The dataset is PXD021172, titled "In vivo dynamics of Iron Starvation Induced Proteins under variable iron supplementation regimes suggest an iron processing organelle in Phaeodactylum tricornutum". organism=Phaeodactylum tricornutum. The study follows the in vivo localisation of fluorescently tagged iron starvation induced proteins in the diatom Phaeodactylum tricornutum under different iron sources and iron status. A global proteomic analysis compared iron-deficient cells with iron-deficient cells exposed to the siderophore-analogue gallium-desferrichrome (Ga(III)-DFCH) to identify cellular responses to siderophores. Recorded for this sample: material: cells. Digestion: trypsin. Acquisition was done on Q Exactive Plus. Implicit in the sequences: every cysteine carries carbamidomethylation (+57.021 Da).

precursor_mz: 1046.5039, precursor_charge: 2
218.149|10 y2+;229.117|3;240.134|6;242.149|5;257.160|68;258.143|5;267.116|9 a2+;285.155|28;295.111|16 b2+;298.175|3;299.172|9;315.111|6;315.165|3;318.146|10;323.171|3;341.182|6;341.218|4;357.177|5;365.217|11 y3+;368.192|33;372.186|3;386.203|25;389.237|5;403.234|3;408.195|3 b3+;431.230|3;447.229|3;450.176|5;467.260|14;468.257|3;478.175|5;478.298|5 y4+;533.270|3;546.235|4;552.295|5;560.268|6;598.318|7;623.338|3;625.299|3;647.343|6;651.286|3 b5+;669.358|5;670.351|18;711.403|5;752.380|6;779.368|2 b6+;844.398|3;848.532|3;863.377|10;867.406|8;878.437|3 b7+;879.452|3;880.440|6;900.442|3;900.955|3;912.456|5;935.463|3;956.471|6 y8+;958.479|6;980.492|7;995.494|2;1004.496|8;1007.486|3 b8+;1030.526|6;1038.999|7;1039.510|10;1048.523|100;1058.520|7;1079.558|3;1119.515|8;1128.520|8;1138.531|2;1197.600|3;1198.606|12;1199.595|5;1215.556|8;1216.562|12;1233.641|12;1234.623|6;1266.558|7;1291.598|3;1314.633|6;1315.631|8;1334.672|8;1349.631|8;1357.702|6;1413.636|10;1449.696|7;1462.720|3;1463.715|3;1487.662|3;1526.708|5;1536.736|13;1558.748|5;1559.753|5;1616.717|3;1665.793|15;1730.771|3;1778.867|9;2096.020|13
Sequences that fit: {"MYIQDKVEEYADEIFAK": "90%"}
Calculated mass: 2090.9871 Da; Bond coverage: 10 of 16; Source protein: ferredoxin--NADP(+) reductase (PHATRDRAFT_23717, B7GCT8); Protein's organism: Phaeodactylum tricornutum; Measured neutral mass: 2090.993 Da; Residues whose order the peaks leave open: M1-Y2, Q4-D5, Y10-E13, A16-K17